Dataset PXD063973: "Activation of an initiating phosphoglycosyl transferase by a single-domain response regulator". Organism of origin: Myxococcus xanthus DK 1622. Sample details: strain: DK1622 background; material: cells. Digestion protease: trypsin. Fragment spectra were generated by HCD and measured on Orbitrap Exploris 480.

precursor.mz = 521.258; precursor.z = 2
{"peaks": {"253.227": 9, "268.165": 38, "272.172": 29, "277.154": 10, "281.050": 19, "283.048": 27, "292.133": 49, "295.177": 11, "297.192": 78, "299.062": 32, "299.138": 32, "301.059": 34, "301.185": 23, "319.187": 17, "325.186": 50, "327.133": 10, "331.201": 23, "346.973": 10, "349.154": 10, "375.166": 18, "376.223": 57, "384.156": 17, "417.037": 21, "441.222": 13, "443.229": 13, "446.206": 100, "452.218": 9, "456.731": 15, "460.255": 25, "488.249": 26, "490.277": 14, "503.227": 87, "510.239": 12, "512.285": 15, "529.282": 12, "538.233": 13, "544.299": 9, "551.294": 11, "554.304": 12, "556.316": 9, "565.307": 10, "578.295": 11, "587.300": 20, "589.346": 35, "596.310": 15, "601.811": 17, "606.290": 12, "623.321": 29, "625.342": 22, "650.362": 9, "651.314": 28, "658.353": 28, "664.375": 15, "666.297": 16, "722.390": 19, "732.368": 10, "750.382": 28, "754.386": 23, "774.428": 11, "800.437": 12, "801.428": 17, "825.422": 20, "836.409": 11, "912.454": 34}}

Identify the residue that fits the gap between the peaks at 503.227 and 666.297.
With a residue mass of 163.063, tyrosine (Y) matches the gap of 163.070.

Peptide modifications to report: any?
Yes, as follows: carbamidomethylation on C9.

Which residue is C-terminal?
Cysteine, C.

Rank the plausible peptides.
IVYYGPGLC[+57.0215]
Probability: 0.98
Competing matches: none

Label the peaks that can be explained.
y4 at 446.206, y5 at 503.227, b3 at 376.223, internal-GPGL at 325.186, y2 at 292.133, internal-PGL at 268.165, b7 at 750.382, a7 at 722.390, internal-YGPG at 375.166, internal-YYG at 384.156, y6 at 666.297, b5 at 596.310, b5-H2O at 578.295, b7-H2O at 732.368, y3 at 349.154